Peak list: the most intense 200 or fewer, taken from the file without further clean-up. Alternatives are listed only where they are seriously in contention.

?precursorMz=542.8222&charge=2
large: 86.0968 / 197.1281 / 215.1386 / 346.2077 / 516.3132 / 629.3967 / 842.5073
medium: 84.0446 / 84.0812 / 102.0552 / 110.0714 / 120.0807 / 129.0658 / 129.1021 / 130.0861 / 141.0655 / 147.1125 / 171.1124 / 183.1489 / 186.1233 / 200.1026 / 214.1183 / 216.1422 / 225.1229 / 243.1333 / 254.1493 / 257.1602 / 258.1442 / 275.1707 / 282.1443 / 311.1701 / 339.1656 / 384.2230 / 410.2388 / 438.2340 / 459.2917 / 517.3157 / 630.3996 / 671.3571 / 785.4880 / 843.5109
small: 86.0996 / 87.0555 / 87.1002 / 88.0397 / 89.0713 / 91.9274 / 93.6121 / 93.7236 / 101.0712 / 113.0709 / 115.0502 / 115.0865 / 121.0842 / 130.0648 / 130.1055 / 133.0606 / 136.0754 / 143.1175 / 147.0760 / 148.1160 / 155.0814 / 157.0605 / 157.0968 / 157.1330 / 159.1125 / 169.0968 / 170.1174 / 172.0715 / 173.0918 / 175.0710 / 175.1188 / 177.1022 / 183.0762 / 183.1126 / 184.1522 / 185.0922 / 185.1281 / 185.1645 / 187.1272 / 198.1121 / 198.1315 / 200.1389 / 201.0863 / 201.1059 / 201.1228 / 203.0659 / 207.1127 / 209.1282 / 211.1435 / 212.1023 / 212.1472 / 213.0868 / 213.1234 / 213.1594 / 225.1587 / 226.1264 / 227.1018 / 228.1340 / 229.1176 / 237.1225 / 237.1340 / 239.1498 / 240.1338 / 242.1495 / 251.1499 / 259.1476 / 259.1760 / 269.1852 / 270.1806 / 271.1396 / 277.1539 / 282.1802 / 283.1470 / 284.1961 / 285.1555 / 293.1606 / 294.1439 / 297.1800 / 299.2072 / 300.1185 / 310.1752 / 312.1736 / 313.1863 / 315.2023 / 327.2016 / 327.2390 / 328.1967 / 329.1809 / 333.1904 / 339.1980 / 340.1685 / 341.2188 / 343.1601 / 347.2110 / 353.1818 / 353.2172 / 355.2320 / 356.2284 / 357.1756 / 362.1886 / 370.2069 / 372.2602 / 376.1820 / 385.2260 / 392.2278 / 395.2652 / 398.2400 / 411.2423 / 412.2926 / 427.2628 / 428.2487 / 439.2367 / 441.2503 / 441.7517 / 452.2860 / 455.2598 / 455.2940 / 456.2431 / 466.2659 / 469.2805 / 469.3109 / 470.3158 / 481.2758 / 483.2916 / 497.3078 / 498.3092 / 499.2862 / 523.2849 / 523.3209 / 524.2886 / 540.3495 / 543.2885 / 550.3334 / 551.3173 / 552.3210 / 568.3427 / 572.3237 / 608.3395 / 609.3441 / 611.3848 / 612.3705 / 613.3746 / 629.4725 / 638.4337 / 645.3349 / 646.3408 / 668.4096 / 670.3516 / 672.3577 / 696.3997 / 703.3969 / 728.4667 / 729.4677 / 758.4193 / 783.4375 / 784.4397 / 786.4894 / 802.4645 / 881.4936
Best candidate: ELGGVLGIAQK (prob. 0.99)
Chemical formula: C48H85N13O15
Calculated monoisotopic mass: 1083.6288 Da
Explained intensity: 69%
Bond coverage: 9 of 10
From protein: Cysteine--tRNA ligase (cysS, A3DH43)
Organism: Acetivibrio thermocellus
Residues whose order the peaks leave open: E1-L2
Ions assigned:
immonium E-H2O	84.0446
immonium K-NH3	84.0812
immonium L/I	86.0968
GG-CO internal	87.0555
immonium L/I 13C	87.1002
immonium Q	101.0712
a1	102.0552
GG internal	115.0502
y1-H2O	129.1021
y1-NH3	130.0861
y1-H2O 13C	130.1055
LG-CO internal	143.1175
y1	147.1125
y1 13C	148.1160
GV internal	157.0968
IA-CO internal	157.1330
LG internal	171.1124
IA internal	185.1281
VL-CO internal	185.1645
AQ internal	200.1026
AQ internal 13C	201.1059
VL internal	213.1594
GGV internal	214.1183
a2	215.1386
a2 13C	216.1422
b2-H2O	225.1229
b2-H2O 13C	226.1264
LGG internal	228.1340
GIA internal	242.1495
b2	243.1333
y2-H2O	257.1602
y2-NH3	258.1442
y2-NH3 13C	259.1476
GVL internal	270.1806
y2	275.1707
b3-H2O	282.1443
b3-H2O 13C	283.1470
LGI internal	284.1961
IAQ internal	313.1863
y6++	315.2023
LGGV internal	327.2016
y3-H2O	328.1967
y3-NH3	329.1809
b4-H2O	339.1656
b4-H2O 13C	340.1685
y3	346.2077
y3 13C	347.2110
LGIA internal	355.2320
b4	357.1756
GIAQ internal	370.2069
a5	428.2487
b5-H2O	438.2340
b5-H2O 13C	439.2367
b5	456.2431
y4	459.2917
y5-NH3	499.2862
y5	516.3132
y5 13C	517.3157
b6-H2O	551.3173
b6-H2O 13C	552.3210
b7-H2O	608.3395
b7-H2O 13C	609.3441
y6-NH3	612.3705
y6-NH3 13C	613.3746
y6	629.3967
y6 13C	630.3996
y7	728.4667
y7 13C	729.4677
y8	785.4880
y8 13C	786.4894
y9	842.5073
y9 13C	843.5109

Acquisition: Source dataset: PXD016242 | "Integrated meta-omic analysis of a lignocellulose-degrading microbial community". Sample details: organism: SEM1b microbial consortium (Ruminiclostridium thermocellum, Coprothermobacter proteolyticus, Methanothermobacter thermautotrophicus and others); material: cells from culture; medium: spruce cellulose medium; time: 18 h. Protease for the digest: trypsin. MS2 spectra: HCD, acquired on Q Exactive.